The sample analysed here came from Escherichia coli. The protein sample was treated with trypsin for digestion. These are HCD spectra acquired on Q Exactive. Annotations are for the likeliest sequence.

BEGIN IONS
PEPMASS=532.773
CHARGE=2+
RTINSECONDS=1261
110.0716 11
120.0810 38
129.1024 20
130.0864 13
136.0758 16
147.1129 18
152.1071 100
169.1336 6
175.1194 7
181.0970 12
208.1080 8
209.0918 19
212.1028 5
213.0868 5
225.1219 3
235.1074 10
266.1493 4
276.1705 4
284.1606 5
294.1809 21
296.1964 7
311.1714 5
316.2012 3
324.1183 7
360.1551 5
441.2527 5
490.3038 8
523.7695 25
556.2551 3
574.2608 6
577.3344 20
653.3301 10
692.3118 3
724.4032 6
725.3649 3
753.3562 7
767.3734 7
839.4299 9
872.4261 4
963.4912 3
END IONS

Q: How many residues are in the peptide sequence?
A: 8 residues in total.

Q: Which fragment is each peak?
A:
| m/z | ion |
|---|---|
| 120.0810 | imm(F) |
| 129.1024 | y(1)-H2O+ |
| 130.0864 | y(1)-NH3+ |
| 147.1129 | y(1)+ |
| 208.1080 | b(2)-H2O+ |
| 209.0918 | b(2)-NH3+ |
| 213.0868 | int(PD) |
| 235.1074 | int(FS) |
| 266.1493 | int(SK(cr)-H2O) |
| 276.1705 | y(2)-H2O+ |
| 284.1606 | int(SK(cr)) |
| 294.1809 | y(2)+ |
| 324.1183 | b(3)-NH3+ |
| 360.1551 | int(PDF) |
| 490.3038 | y(3)+ |
| 523.7695 | parent-H2O++ |
| 577.3344 | y(4)+ |
| 724.4032 | y(5)+ |
| 753.3562 | b(6)-H2O+ |
| 839.4299 | y(6)+ |

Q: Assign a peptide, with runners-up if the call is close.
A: QPDFSK(cr)FK
Est. probability: 99%

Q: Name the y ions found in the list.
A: y1, y2, y3, y4, y5 and y6.

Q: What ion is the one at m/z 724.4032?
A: The signal at m/z 724.4032 corresponds to y(5)+, namely the last 5 residues (FSKFK), charge 1+.